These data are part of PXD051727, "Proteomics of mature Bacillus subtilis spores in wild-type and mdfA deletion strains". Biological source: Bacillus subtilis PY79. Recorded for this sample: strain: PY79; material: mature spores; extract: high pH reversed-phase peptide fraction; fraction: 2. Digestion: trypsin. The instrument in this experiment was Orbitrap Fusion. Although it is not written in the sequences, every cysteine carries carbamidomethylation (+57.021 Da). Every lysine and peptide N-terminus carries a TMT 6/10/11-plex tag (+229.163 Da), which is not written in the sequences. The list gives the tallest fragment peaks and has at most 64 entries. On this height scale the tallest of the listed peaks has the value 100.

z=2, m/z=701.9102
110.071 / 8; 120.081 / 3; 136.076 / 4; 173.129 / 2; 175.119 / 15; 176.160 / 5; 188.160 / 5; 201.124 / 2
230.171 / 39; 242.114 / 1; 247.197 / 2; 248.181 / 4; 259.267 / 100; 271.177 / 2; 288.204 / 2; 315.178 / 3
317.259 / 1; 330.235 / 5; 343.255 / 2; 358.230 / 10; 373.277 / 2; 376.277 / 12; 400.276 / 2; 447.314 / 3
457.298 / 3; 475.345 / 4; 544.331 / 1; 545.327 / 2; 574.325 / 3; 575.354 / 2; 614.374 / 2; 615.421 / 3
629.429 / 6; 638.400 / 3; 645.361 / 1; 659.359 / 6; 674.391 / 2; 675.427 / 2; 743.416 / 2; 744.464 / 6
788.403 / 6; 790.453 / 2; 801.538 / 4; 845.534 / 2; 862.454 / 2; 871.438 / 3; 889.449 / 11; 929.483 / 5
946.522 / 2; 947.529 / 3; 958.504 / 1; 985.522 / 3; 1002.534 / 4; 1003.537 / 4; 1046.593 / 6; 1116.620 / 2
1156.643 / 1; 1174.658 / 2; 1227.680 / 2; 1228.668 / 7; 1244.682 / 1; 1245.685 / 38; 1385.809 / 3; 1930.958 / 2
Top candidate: QVSDETIIIR (prob. 99%)
Calculated mass: 1401.8030 Da; Backbone bonds with an ion: 9 of 9; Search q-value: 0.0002; Protein's organism: Bacillus subtilis; Neutral mass: 1401.806 Da; Residues the ladder does not order: none
Annotated peaks: 175.12 y1, 230.17 cleaved tag, 271.18 y2-NH3, 288.20 y2, 330.24 a1, 358.23 b1, 457.30 b2, 544.33 b3, 615.42 y5, 659.36 b4, 744.46 y6, 788.40 b5, 871.44 b6-H2O, 889.45 b6, 946.52 y8, 1002.53 b7, 1003.54 b7+i